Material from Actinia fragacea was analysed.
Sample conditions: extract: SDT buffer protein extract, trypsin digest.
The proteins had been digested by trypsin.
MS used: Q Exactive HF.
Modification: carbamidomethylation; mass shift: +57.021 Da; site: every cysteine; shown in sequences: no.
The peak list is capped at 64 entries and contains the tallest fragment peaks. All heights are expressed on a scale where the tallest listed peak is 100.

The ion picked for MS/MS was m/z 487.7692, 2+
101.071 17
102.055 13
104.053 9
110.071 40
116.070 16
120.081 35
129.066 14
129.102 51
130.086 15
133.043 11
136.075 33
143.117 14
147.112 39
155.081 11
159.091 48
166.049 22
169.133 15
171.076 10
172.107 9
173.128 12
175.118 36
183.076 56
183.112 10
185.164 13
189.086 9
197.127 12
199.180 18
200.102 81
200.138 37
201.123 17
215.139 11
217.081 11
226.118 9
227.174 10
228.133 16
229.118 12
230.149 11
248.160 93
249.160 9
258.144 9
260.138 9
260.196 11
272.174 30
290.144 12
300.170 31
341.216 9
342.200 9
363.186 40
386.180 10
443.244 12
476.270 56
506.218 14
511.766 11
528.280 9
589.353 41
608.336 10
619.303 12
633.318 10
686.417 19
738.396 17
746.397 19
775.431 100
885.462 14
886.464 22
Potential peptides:
1. AQWLLDTK	0.99
Calculated monoisotopic mass: 973.5233 Da | Precursor mass error: +0.6 ppm | Share of listed intensity explained: 59% | Bond coverage: 6 of 7 | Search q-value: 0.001 | Observed mass: 973.524 Da | Residues the ladder does not order: A1-Q2
Marked peaks:
147.112 y1
248.160 y2
363.186 y3
476.270 y4
589.353 y5
775.431 y6
200.102 b2
386.180 b3
129.102 y1-18
130.086 y1-17
230.149 y2-18
886.464 y7-17
443.244 y7-18(2+)
183.076 b2-17
172.107 a2
189.086 internal DT-28
199.180 internal LL-28
201.123 internal LD-28
217.081 internal DT
227.174 internal LL
229.118 internal LD
272.174 internal WL-28
300.170 internal WL
342.200 internal LLD
528.280 internal WLLD
101.071 imm. Q
159.091 imm. W